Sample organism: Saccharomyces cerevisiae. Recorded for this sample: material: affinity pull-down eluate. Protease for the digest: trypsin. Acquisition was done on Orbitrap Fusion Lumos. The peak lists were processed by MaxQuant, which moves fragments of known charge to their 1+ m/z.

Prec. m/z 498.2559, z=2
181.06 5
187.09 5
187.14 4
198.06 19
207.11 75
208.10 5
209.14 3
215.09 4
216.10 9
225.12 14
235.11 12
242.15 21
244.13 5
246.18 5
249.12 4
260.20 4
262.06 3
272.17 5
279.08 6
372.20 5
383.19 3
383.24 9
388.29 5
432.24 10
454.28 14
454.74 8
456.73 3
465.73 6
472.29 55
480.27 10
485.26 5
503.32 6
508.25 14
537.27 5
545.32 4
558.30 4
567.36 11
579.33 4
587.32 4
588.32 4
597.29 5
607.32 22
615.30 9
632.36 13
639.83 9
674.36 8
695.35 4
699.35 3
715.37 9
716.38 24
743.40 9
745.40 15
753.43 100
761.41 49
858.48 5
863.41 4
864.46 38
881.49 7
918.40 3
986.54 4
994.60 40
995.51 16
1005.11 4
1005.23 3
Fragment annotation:
* 260.20 = y2
* 388.29 = y3
* 503.32 = y4
* 632.36 = y5
* 761.41 = y6
* 454.74 = y7(2+)
* 235.11 = b2
* 743.40 = y6-H2O
* 372.20 = y6-H2O(2+)
* 207.11 = a2
* 995.51 = parent
Candidates:
1. SFEEDKIK, confident, 99%
Monoisotopic mass: 994.4971 Da
Precursor error: +0.1 ppm
Protein match: Protein MLP1 (MLP1, Q02455)
Measured neutral mass: 994.497 Da
Order not shown by the fragments: I7-K8